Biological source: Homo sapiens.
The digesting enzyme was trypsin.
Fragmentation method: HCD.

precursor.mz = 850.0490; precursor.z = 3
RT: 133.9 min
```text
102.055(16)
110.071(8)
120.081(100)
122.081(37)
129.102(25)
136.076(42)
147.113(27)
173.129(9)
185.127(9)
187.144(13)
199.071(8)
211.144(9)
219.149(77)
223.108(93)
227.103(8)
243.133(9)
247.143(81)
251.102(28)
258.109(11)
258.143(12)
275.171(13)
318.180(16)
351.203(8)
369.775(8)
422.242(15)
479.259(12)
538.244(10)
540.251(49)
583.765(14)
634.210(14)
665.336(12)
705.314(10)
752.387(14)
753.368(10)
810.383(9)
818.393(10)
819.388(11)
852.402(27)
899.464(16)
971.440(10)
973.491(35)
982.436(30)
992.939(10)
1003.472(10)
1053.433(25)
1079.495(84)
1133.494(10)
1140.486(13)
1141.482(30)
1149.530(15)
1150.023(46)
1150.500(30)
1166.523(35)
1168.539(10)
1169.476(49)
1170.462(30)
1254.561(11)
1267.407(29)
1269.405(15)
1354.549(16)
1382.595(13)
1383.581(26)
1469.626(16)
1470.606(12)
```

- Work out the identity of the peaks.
  147.113: y1
275.171: y2
422.242: y3
479.259: y4
665.336: y5
982.436: y8
1079.495: y9
540.251: y9^2
1166.523: y10
583.765: y10^2
1149.530: y20^2
251.102: b2
1053.433: b9
1140.486: b10
1382.595: b12
1469.626: b13
129.102: y1-18
258.143: y2-17
223.108: a2
243.133: int LE
102.055: imm(E)
120.081: imm(F)
136.076: imm(Y)

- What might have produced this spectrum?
  SYSEVSRN(deam)ESLESPMGEWGFQK
Estimated confidence: confident, 99%

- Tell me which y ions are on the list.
  y1, y2, y3, y4, y5, y8, y9, y10 and y20.